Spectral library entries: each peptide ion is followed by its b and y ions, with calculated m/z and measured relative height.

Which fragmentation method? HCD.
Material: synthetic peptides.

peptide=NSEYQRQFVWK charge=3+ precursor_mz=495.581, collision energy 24
147.113   9 (y1)
202.082   19 (b2)
290.168   1 (y4++)
331.125   5 (b3)
333.192   18 (y2)
432.248   28 (y6++)
432.261   28 (y3)
496.277   35 (y7++)
577.809   100 (y8++)
579.329   10 (y4)
642.330   99 (y9++)
685.846   98 (y10++)
707.388   5 (y5)

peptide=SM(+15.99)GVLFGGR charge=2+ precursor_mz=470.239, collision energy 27
175.119   7 (y1)
235.075   27 (b2)
289.162   14 (y3)
292.096   14 (b3)
391.165   9 (b4)
436.230   26 (y4)
549.314   59 (y5)
648.383   11 (y6)
705.404   100 (y7)

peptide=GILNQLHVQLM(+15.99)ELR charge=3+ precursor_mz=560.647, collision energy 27
171.113   32 (b2)
175.119   2 (y1)
282.644   1 (y4++)
284.197   6 (b3)
288.203   7 (y2)
339.186   1 (y5++)
388.724   1 (b7++)
398.240   1 (b4)
403.215   1 (y6++)
417.246   3 (y3)
438.259   1 (b8++)
452.750   1 (y7++)
502.288   1 (b9++)
521.279   13 (y8++)
526.298   1 (b5)
564.281   4 (y4)
577.821   14 (y9++)
632.348   1 (b11++)
639.382   1 (b6)
641.850   12 (y10++)
677.365   5 (y5)
698.872   68 (y11++)
753.411   1 (b13++)
755.414   100 (y12++)
805.424   6 (y6)
875.510   1 (b8)
904.492   5 (y7)
1003.568   1 (b9)
1041.551   4 (y8)
1154.635   1 (y9)
1282.694   1 (y10)

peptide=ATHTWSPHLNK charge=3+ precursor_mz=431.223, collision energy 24
147.113   22 (y1)
173.092   24 (b2)
256.153   4 (y4++)
261.156   12 (y2)
299.143   1 (b5++)
304.679   41 (y5++)
310.151   21 (b3)
342.659   2 (b6++)
348.195   11 (y6++)
374.240   22 (y3)
391.185   2 (b7++)
411.199   20 (b4)
441.235   17 (y7++)
459.714   18 (b8++)
491.759   49 (y8++)
511.299   25 (y4)
516.257   8 (b9++)
560.288   100 (y9++)
573.278   32 (b10++)
597.278   4 (b5)
608.352   45 (y5)
610.812   7 (y10++)
684.310   15 (b6)
695.383   34 (y6)
781.363   2 (b7)
881.463   9 (y7)
918.422   2 (b8)
982.510   7 (y8)